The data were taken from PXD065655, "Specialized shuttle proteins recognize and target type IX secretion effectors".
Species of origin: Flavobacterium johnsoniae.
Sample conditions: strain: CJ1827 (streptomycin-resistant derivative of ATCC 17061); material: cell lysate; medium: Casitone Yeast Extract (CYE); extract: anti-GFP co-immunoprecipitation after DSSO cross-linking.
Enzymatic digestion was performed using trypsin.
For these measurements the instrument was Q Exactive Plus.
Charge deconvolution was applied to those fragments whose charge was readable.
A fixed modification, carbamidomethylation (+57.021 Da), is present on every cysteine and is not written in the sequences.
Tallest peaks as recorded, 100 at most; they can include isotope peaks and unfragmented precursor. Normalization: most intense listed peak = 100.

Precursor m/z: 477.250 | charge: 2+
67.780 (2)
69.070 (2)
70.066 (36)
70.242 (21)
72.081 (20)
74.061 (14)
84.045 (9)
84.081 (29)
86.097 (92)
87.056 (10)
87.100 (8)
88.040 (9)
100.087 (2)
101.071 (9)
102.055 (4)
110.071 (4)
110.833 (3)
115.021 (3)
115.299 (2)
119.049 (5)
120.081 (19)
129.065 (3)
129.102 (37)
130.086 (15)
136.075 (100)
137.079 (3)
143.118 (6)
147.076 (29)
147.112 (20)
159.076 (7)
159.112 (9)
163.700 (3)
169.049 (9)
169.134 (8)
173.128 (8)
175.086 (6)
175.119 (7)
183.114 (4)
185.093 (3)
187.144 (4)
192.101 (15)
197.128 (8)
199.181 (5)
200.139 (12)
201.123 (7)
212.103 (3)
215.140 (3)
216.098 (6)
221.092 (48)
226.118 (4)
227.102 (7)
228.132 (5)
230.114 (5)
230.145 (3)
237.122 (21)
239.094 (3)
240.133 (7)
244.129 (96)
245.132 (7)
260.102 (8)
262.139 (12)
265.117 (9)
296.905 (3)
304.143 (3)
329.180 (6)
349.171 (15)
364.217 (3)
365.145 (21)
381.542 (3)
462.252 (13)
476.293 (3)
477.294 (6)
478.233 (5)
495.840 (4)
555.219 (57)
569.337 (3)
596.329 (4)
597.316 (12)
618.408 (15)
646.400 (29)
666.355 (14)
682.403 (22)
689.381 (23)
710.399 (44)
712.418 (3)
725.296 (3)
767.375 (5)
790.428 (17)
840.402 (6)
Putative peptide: YTNLISDK
Estimated confidence: very strong, 98%
Close rivals: none in contention
PTMs: none; Chemical formula: C42H68N10O15; Matched intensity: 45%; From protein: Uncharacterized protein (SAMN05444388_10470, A0A1M5M806); Protein positions: 411-418; Species: Flavobacterium johnsoniae
Annotation:
- y1, 147.112
- y2, 262.139
- y3, 349.171
- y4, 462.252
- y6, 689.381
- y7, 790.428
- b2, 265.117
- y1-18, 129.102
- y1-17, 130.086
- y2-18, 244.129
- a2, 237.122
- int TNL, 329.180
- imm(T), 74.061
- imm(K-17), 84.081
- imm(L/I), 86.097
- imm(N), 87.056
- imm(D), 88.040
- imm(Y), 136.075
- imm(L/I) 13C, 87.100
- imm(Y) 13C, 137.079
- y2-18 13C, 245.132